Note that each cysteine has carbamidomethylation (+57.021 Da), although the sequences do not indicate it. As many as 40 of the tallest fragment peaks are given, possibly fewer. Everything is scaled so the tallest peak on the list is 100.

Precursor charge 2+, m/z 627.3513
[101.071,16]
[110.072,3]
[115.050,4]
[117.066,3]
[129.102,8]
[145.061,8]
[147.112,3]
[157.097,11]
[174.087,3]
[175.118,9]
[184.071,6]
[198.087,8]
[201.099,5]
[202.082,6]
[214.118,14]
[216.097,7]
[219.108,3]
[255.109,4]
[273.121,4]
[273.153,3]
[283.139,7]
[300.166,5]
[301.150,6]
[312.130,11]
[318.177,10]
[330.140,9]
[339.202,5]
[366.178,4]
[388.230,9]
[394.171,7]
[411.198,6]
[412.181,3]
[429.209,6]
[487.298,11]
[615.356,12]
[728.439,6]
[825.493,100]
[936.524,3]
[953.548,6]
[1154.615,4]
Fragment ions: 825.493 y7+ | 101.071 Imm-Q | 214.118 b3+ | 615.356 y5+ | 157.097 b2+ | 487.298 y4+ | 388.230 y3+ | 175.118 y1+ | 330.140 int. GGSQ | 145.061 int. GS | 198.087 int. SQ-H2O | 129.102 a2+ | 283.139 b4-H2O+ | 216.097 int. SQ | 301.150 b4+ | 728.439 y6+ | 184.071 int. GGS-H2O | 202.082 int. GGS | 429.209 b5+ | 953.548 y8+ | 411.198 b5-H2O+ | 339.202 int. QPL | 1154.615 y11+ | 115.050 int. GG | 273.121 int. GSQ | 255.109 int. GSQ-H2O | 273.153 a4+ | 936.524 y8-NH3+ | 412.181 b5-NH3+ | 117.066 int. GS-CO
Sequence: VGGSQPLQVNVR
ID confidence: 99%
Molecular formula: C53H92N18O17
Error: -0.6 ppm
Bonds covered: 10 of 11
Source protein: Psp operon transcriptional activator (pspF, P37344)
Location: 132-143

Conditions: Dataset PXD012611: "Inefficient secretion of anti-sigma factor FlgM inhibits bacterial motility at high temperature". Species sampled: Escherichia coli. Conditions of this sample: run type: fraction series; material: cells; pool: peptides of all growth temperatures (37°C and 42°C); extract: high pH reversed-phase peptide fraction. The protease used was trypsin. Measurements were performed with Q Exactive as the instrument.